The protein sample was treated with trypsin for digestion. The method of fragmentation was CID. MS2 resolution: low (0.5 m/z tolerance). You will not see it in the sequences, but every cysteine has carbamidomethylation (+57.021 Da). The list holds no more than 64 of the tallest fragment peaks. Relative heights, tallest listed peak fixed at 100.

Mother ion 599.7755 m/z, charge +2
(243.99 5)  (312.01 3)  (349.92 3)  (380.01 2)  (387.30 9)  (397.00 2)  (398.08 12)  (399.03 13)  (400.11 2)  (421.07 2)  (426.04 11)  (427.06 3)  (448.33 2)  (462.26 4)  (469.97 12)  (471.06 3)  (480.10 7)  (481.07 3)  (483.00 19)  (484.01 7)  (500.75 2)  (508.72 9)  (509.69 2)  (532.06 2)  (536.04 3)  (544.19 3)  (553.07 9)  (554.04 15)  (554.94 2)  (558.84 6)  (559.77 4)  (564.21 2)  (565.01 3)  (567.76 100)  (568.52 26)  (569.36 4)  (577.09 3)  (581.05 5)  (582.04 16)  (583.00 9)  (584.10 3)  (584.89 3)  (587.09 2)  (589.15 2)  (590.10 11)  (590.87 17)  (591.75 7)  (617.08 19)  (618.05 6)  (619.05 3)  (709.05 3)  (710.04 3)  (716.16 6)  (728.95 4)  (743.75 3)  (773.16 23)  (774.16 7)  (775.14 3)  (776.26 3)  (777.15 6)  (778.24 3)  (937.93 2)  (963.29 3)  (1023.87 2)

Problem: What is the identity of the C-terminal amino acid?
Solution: R, that is, arginine.

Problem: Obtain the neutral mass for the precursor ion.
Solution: Applying (m/z − 1.00728) × 2 yields 1197.536 Da.

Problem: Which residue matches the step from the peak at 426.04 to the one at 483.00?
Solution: Observed 56.96, residue mass 57.02, matched to glycine (G).

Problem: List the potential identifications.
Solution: [Gln->pyro-Glu]-QAGWGVM[Oxidation]ASHR (99%)

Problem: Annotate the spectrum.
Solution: {"y2": 312.01, "y3": 399.03, "y4": 469.97, "y5": 617.08, "y6": 716.16, "y7": 773.16, "y7²⁺": 387.30, "y9²⁺": 508.72, "b4": 426.04, "b5": 483.00, "b6": 582.04, "b6-NH3": 565.01, "a4": 398.08, "precursor-H2O²⁺": 590.87, "y3 13C": 400.11, "b4 13C": 427.06, "y4 13C": 471.06, "b5 13C": 484.01, "y5 13C": 618.05, "y7 13C": 774.16}

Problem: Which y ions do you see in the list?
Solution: y2, y3, y4, y5, y6, y7 and y9.

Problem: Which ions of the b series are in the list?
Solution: b4, b5 and b6.

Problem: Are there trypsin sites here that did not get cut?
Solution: There are none.